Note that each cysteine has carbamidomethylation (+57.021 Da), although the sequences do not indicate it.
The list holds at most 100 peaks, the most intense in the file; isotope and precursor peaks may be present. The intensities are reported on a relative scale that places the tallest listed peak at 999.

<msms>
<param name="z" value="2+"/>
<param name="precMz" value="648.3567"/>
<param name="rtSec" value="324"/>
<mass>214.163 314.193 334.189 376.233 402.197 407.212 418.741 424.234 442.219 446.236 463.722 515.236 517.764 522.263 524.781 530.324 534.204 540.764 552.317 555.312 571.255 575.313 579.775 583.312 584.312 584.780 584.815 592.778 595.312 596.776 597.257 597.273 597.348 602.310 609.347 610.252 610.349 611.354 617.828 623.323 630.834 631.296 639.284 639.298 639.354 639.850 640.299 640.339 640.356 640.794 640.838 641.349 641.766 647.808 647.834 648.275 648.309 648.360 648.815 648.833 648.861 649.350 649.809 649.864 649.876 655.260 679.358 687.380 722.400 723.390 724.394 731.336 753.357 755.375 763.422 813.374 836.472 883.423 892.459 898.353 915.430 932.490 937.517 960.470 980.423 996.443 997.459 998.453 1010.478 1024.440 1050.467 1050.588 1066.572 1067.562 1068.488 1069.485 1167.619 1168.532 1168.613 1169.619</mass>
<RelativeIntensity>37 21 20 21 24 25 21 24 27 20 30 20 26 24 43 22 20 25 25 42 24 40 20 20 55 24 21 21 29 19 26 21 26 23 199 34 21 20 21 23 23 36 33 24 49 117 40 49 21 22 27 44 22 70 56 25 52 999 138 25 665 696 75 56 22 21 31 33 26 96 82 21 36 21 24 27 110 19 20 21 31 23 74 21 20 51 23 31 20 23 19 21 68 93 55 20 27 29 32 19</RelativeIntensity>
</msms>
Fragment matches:
  609.347 y5+
  723.390 y6+ +N
  836.472 y7+ +L
  418.741 y7++
  937.517 y8+ +T
  1066.572 y9+ +E
  1167.619 y10+ +T
  584.312 y10++
  687.380 b6+
  524.781 y9-H2O++
  575.313 y10-H2O++
  555.312 b5-H2O+
  639.354 precursor-H2O++
  639.850 precursor-NH3++
  648.360 precursor++
  584.815 y10++ M+1
  610.349 y5+ M+1
  640.356 precursor-NH3++ M+1
  648.861 precursor++ M+1
  724.394 y6+ M+1
  1168.613 y10+ M+1
  1169.619 y10+ M+2
Assignment: KTETLNPHTVR (prob. 99%)
Mods: none; Elemental formula: C55H94N18O18; Matched intensity: 48%; Backbone bonds with an ion: 6 of 10; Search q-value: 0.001; Neutral mass: 1294.699 Da; Order not fixed by the main ion series: P7-R11

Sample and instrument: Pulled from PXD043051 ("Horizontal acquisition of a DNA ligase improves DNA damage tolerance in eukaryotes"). The biological material was derived from Adineta vaga. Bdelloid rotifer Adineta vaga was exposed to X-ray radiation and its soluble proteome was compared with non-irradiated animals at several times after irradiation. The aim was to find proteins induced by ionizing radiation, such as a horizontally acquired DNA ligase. Sample details: material: whole animal soluble protein extract. Protease: trypsin. Spectra from timsTOF Pro.